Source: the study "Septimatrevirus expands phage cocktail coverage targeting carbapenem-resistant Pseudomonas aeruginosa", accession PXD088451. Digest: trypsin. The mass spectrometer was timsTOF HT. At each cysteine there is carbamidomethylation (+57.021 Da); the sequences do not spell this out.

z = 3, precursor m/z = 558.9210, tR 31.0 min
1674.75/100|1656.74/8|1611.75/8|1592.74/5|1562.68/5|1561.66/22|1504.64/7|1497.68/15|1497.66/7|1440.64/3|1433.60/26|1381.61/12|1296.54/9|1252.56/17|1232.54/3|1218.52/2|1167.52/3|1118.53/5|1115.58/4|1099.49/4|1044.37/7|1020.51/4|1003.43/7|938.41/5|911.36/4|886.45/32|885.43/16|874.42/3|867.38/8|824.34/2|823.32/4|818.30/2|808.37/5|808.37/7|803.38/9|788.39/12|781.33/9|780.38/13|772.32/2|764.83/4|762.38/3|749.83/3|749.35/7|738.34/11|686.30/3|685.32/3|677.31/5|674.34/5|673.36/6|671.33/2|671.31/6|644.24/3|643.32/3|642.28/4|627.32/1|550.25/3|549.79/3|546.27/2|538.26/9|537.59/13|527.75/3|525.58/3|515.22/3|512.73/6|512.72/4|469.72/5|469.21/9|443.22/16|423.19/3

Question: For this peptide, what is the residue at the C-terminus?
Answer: Lysine [K].

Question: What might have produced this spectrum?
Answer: LGAHEYHESIDEM(+15.99)K (99%)

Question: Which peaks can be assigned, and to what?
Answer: 423.19 (y3), 738.34 (y6), 867.38 (y7), 1296.54 (y10), 1433.60 (y11), 1504.64 (y12), 1561.66 (y13), 781.33 (y13^2), 671.31 (b6), 808.37 (b7), 469.21 (b8^2), 512.72 (b9^2), 1252.56 (b11), 1381.61 (b12), 764.83 (b13^2), 674.34 (y6-64), 803.38 (y7-64), 1232.54 (y10-64), 1440.64 (y12-64), 1497.66 (y13-64), 772.32 (y13-18^2), 643.32 (a6), 780.38 (a7), 537.59 (prec-64^3), 1674.75 (prec)

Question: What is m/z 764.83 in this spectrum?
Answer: m/z 764.83 is assigned as b13^2, that is, the first 13 residues (LGAHEYHESIDEM), charge 2+.